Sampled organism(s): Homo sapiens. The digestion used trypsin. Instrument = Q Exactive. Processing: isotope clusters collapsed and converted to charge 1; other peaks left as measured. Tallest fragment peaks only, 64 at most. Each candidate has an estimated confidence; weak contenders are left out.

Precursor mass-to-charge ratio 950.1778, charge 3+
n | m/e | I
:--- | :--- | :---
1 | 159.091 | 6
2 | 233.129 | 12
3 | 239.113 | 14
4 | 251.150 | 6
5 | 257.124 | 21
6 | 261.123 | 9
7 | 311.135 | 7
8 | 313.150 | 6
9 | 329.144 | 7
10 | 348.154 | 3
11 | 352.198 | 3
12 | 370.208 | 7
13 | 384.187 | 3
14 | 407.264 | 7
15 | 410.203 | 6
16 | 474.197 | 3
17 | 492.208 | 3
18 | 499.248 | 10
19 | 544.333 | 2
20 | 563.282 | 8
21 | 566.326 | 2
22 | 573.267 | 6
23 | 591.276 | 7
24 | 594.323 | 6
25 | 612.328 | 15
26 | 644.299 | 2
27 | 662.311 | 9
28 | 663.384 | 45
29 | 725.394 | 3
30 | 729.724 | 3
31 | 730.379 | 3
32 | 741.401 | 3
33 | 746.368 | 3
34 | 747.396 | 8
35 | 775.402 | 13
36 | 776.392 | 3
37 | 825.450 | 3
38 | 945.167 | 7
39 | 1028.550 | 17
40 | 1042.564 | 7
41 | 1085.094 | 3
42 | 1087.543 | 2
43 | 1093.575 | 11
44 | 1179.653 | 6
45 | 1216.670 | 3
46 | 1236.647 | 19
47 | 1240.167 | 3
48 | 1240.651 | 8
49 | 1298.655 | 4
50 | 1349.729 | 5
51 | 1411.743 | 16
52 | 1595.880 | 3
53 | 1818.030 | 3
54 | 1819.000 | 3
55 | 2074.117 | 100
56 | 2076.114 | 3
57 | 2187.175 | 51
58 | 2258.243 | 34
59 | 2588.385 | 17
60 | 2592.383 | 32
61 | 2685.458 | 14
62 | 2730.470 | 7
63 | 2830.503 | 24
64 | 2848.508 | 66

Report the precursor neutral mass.
Result 2847.512 Da; calc: (m/z − 1.00728) × 3.

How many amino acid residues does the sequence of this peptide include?
It contains 26 residues.

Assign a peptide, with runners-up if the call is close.
YPSGSVALPSQWLLIGHHELPPVLHT
Probability correct: 0.99
Also possible: nothing close

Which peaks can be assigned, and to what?
imm W	159.091
a2	233.129
y2-H2O	239.113
int(LH)	251.150
y2	257.124
b2	261.123
int(PSQ)	313.150
int(PSGS)	329.144
b3	348.154
y3-H2O	352.198
y3	370.208
int(LPPV)	407.264
b5-H2O	474.197
b5	492.208
int(PSGSVA)	499.248
a6	563.282
y5	566.326
b6-H2O	573.267
b6	591.276
b7-H2O	644.299
b7	662.311
y6	663.384
int(PSQWLL)	725.394
b8	775.402
y18-H2O(2+)	1028.550
y9	1042.564
y19-H2O(2+)	1085.094
b11	1087.543
b20(2+)	1093.575
y11	1236.647
b23(2+)	1240.167
y12	1349.729
y18	2074.117
y19	2187.175
y20	2258.243
y24	2588.385
b24	2592.383
y25	2685.458
precursor	2848.508

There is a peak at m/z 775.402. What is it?
The peak at m/z 775.402 is the ion b8, which here means the first 8 residues (YPSGSVAL), charge 1+.

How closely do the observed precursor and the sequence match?
The deviation from the calculated m/z of 950.1763 is +1.5 ppm.